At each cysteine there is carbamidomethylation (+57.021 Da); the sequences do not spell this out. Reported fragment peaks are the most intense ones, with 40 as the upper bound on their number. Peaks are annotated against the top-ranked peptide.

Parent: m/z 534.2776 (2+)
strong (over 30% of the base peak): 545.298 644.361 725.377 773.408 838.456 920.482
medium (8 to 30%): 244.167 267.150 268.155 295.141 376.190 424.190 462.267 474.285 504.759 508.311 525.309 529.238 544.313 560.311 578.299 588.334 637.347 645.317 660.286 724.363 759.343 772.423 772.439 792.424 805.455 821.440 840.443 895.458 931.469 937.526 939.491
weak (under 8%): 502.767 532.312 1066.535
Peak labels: 773.41 [y7+], 920.48 [y8+], 644.36 [y6+], 545.30 [y5+], 295.14 [b2+], 244.17 [y2+], 424.19 [b3+], 376.19 [FEV internal], 267.15 [a2+]
Rank 1: FFEVSVN(deam)PK 0.90
Chemical formula: C51H74N10O15; Precursor error: +6.7 ppm; Matched intensity: 36%; Bonds covered: 5 of 8; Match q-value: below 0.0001; Precursor neutral mass: 1066.541 Da

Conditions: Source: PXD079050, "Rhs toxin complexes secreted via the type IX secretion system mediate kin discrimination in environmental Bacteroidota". The sample was obtained from Chryseobacterium nematophagum. Recorded for this sample: material: culture supernatant (secreted proteins); genotype: wild type; time: overnight culture; extract: TCA precipitation. Digest: trypsin. The mass spectrometer was timsTOF HT.